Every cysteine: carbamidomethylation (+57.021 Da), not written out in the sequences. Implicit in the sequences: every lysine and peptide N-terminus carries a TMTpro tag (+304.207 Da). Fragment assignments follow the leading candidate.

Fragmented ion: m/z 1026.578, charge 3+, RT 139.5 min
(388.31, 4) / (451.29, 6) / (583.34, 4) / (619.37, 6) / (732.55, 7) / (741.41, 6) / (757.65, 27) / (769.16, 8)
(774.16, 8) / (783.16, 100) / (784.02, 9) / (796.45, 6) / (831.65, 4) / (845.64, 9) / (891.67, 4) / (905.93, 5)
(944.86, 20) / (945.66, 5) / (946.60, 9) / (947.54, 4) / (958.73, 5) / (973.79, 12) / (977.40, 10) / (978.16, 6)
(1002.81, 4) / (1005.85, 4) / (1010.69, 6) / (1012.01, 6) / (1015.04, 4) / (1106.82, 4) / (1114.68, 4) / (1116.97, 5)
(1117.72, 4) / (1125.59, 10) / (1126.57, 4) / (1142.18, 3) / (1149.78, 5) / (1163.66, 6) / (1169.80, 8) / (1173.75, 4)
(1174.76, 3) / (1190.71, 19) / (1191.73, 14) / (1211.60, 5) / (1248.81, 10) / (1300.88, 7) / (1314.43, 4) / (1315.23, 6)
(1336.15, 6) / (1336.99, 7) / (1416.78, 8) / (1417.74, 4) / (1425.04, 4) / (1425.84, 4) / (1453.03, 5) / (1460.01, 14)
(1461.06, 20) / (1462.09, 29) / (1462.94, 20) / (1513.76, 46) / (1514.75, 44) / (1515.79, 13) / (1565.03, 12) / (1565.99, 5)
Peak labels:
451.29	y3
796.45	y6
1190.71	y10
1416.78	y12
1513.76	y13
757.65	y13 2+
973.79	y14 2+
619.37	b3
732.55	b4
845.64	b5
946.60	b6
1565.03	b8
831.65	b9 2+
944.86	b11 2+
1314.43	b18 2+
1114.68	b7-H2O
783.16	b8 2+ or y17 3+
947.54	b6 isotope
1191.73	y10 isotope
1417.74	y12 isotope
1514.75	y13 isotope
1565.99	b8 isotope
ID: NTVLLTWKPPEPAPETPFIYR, firm, 99%
Chemical formula: C134[13C]14H227N29[15N]4O37
Matched intensity: 55%
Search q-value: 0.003
Species: Homo sapiens
Measured neutral mass: 3076.712 Da

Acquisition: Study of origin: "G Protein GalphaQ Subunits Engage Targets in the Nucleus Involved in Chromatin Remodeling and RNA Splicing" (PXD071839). Sample species: Homo sapiens. The sample: strain: HEK293A; material: cells; extract: streptavidin pulldown of biotinylated proteins; multiplexed conditions: Galphaq(Q209L)-TurboID, Galphaq(wild type)-TurboID, TurboID-CaaX control. Digestion was done with trypsin. Which instrument and fragmentation? Orbitrap Fusion and CID. Fragment tolerance: 0.5 m/z.